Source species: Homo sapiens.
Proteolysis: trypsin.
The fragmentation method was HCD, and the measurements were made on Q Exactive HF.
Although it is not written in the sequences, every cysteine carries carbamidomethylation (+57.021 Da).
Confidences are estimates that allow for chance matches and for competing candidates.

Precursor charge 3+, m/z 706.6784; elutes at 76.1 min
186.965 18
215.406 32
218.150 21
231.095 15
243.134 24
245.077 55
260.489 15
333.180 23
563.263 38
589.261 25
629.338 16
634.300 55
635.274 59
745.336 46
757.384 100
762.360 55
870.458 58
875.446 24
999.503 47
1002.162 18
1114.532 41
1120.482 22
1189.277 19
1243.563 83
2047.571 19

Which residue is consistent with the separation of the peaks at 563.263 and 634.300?
Between the peaks lies a gap of 71.037, matching alanine (A), for which the residue mass is 71.037.

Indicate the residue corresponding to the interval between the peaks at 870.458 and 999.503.
A difference of 129.045 is observed; it matches glutamate (E), residue mass 129.043.

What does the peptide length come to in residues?
A total of 18 residues.

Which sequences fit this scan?
RTQLEELEDELQATEDAK (confident, 99%)

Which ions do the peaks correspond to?
218.150 -> y2 | 231.095 -> TE internal | 243.134 -> LE internal | 245.077 -> ED internal | 333.180 -> y3 | 563.263 -> y5 | 634.300 -> y6 | 745.336 -> y7-NH3 | 757.384 -> b6 | 762.360 -> y7 | 870.458 -> b7 | 875.446 -> y8 | 999.503 -> b8 | 1114.532 -> b9 | 1243.563 -> b10

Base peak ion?
What appears at m/z 757.384 is b6, namely the first 6 residues (RTQLEE), charge 1+.

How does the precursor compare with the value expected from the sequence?
The calculated m/z equals 706.6781; accordingly, the error equals +0.4 ppm.

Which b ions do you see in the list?
b6, b7, b8, b9 and b10.